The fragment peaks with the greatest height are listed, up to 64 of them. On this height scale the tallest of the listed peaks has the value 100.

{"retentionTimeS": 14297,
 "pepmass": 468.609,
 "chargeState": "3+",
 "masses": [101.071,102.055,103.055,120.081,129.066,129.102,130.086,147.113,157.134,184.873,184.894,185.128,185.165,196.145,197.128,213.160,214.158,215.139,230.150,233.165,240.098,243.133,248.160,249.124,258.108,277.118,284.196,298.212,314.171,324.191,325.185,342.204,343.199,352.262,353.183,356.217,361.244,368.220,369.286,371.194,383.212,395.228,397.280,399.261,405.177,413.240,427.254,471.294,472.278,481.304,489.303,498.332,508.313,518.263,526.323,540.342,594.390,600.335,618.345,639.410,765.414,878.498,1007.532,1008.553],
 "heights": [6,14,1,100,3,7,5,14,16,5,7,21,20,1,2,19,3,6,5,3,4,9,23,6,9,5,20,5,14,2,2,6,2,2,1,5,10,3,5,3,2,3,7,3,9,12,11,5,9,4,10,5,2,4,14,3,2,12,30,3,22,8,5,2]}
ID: VLALELFEQITK, 99%
Mods: none; Molecular formula: C66H110N14O19; Theoretical neutral mass: 1402.8072 Da; Explained intensity: 89%; Bond coverage: 10 of 11; Source protein: Interferon-induced, double-stranded RNA-activated protein kinase (EIF2AK2, P19525); Species: Homo sapiens; Observed mass: 1402.805 Da; Residues the ladder does not order: V1-L2
What each peak is:
* 101.071 = imm Q
* 102.055 = imm E
* 120.081 = imm F
* 129.102 = y1-H2O
* 130.086 = y1-NH3
* 147.113 = y1
* 157.134 = internal-LA-CO
* 185.128 = internal-LA
* 185.165 = a2
* 197.128 = internal-IT-H2O
* 213.160 = b2
* 215.139 = internal-IT
* 230.150 = y2-H2O
* 240.098 = internal-EQ-H2O
* 243.133 = internal-LE
* 248.160 = y2
* 249.124 = internal-FE-CO
* 258.108 = internal-EQ
* 277.118 = internal-FE
* 284.196 = b3
* 298.212 = internal-LAL
* 314.171 = internal-ALE
* 325.185 = internal-QIT-H2O
* 343.199 = internal-QIT
* 353.183 = internal-EQI-H2O
* 356.217 = internal-LEL
* 361.244 = y3
* 369.286 = a4
* 371.194 = internal-EQI
* 383.212 = y6^2
* 397.280 = b4
* 405.177 = internal-FEQ
* 427.254 = internal-LALE
* 471.294 = y4-H2O
* 472.278 = y4-NH3
* 489.303 = y4
* 498.332 = a5
* 508.313 = b5-H2O
* 518.263 = internal-LFEQ
* 526.323 = b5
* 600.335 = y5-H2O
* 618.345 = y5
* 639.410 = b6
* 765.414 = y6
* 878.498 = y7
* 1007.532 = y8

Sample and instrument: Species sampled: Homo sapiens. Recorded for this sample: material: high-grade serous ovarian tumour tissue; clinical group: high-grade serous ovarian cancer. The proteins were cleaved with trypsin. These are HCD spectra.